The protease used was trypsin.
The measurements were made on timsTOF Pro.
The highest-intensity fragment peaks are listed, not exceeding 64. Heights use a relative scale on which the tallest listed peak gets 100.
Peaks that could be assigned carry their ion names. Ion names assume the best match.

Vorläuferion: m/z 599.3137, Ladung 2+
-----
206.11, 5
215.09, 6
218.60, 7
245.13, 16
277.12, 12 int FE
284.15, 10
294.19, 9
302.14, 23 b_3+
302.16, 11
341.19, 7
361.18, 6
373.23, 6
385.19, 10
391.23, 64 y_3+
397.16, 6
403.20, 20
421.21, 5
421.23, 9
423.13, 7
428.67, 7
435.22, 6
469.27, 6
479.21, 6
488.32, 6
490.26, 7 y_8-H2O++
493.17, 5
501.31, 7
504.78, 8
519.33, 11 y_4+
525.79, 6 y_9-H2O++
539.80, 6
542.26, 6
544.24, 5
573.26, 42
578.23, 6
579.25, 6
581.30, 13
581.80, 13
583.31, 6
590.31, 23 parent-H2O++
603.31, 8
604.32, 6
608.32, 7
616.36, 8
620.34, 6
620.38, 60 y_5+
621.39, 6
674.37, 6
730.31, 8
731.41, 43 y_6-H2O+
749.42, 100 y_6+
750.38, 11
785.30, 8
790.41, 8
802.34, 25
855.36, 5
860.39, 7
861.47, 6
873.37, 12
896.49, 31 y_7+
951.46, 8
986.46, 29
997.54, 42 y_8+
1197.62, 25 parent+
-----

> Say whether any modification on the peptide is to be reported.
The answer is no.

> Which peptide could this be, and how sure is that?
EATFETKPFK - very strong